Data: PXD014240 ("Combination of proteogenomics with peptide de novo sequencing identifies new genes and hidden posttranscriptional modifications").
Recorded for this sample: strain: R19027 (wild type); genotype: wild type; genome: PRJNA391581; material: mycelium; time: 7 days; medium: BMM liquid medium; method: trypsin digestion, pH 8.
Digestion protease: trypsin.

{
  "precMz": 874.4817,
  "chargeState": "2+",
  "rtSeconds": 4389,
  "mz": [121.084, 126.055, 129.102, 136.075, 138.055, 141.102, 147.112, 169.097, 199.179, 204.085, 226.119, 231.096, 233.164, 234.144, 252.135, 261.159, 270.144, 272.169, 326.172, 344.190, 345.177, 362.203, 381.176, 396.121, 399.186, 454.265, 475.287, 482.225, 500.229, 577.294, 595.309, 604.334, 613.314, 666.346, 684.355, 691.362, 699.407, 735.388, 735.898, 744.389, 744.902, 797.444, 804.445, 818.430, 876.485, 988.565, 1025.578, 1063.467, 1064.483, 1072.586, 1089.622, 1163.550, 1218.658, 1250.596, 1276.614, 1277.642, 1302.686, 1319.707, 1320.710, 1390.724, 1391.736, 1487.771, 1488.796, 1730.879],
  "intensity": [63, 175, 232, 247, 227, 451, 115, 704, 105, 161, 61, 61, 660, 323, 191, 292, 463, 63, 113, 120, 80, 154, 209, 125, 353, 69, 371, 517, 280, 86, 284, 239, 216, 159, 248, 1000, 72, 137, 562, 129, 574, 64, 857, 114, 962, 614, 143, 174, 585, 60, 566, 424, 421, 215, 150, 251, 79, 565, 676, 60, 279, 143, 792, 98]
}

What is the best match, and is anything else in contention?
LFPATETIALSELQSK (almost certain)

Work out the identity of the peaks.
691.362 [y_6]; 804.445 [y_7]; 1320.710 [y_12 13C]; 233.164 [a_2]; 988.565 [y_9]; 1089.622 [y_10]; 1319.707 [y_12]; 270.144 [internal PAT]; 1218.658 [y_11]; 475.287 [y_4]; 399.186 [internal PATE]; 234.144 [y_2]; 261.159 [b_2]; 604.334 [y_5]; 129.102 [y_1-H2O]; 252.135 [internal PAT-H2O]; 362.203 [y_3]; 735.388 [y_14-H2O(2+)]; 344.190 [y_3-H2O]; 147.112 [y_1]; 345.177 [y_3-NH3]; 1302.686 [y_12-NH3]; 1072.586 [y_10-NH3]

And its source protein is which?
O-methyltransferase C-terminal domain-containing protein (SMACR_04306, A0A8S8ZY49), residues 160 to 175.